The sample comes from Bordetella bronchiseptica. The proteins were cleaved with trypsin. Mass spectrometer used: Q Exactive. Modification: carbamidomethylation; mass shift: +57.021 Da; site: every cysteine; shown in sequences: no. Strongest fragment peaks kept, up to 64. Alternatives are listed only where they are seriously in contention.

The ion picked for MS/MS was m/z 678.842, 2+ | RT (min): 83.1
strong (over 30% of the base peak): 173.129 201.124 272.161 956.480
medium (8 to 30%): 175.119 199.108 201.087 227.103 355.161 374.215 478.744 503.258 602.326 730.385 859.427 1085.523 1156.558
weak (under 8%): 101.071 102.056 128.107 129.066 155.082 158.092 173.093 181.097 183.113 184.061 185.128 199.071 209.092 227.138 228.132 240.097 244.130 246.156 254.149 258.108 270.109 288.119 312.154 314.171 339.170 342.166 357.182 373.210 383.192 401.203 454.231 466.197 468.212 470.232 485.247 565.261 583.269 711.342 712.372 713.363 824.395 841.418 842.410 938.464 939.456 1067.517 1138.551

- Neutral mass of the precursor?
  1355.669 Da; that is (m/z − 1.00728) times 2.

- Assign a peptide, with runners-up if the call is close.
  SLAEPEQVEQAR
Estimated confidence: 0.99

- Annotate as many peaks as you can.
  956.480	y8
173.129	a2
201.124	b2
272.161	b3
201.087	int AE
730.385	y6
478.744	y8++
602.326	y5
503.258	y4
1156.558	y10
355.161	int PEQ
227.103	int EP
374.215	y3
1085.523	y9
859.427	y7
175.119	y1
199.108	int EP-CO
173.093	int AE-CO
246.156	y2
102.056	immonium E
939.456	y8-NH3
401.203	b4
713.363	y6-NH3
254.149	b3-H2O
373.210	a4
258.108	int EQ
209.092	int EP-H2O
583.269	int PEQVE
240.097	int EQ-H2O
185.128	int LA
712.372	y6-H2O
1067.517	y9-H2O
454.231	int PEQV
101.071	immonium Q
470.232	y8-NH3++
158.092	y1-NH3
938.464	y8-H2O
841.418	y7-H2O
383.192	b4-H2O
485.247	y4-H2O
183.113	b2-H2O
314.171	int LAE
1138.551	y10-H2O
228.132	int QV

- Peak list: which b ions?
  b2, b3 and b4.